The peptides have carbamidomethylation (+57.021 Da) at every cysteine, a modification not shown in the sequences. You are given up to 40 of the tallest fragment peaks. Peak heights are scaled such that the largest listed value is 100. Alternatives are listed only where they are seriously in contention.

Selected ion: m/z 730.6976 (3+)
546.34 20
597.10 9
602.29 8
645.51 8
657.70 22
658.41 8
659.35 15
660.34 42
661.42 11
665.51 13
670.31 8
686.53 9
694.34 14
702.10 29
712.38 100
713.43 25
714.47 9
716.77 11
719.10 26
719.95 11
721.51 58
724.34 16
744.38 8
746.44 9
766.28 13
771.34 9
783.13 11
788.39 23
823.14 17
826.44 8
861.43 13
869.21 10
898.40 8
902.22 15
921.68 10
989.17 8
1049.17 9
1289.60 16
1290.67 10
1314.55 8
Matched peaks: 660.34 [y6] | 788.39 [y7 +Q] | 665.51 [y12^2] | 823.14 [y15^2 +LSD] | 546.34 [b5] | 659.35 [b6 +L] | 746.44 [b7 +S] | 861.43 [b8 +D] | 1289.60 [b12] | 645.51 [b12^2] | 702.10 [b13^2 +L] | 921.68 [b17^2] | 771.34 [y7-17] | 766.28 [y14^2 or b14^2] | 661.42 [y6+i] | 1290.67 [b12+i]
Likeliest peptide: LVLGYLSDPSEDLQDPVSDK, 0.90
Theoretical neutral mass: 2189.0740 Da
Precursor mass error: -1.4 ppm
Matched intensity: 38%
Bonds covered: 8 of 19
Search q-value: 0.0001
From protein: Phospholipase D1 (Pld1, Q9Z280)
Location: 962-981
Species: Mus musculus
Measured neutral mass: 2189.071 Da
Stretches of unproven order: L1-Y5, P9-D12, D15-V17, S18-K20

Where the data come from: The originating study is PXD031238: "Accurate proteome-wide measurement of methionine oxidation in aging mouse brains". In terms of species, the sample is from Mus musculus. Recorded for this sample: strain: C57BL/6; material: brain cortex. Proteolysis: trypsin. Instrument = Orbitrap Fusion Lumos; fragmentation = CID. Low-resolution MS/MS; allow 0.5 m/z on fragment masses.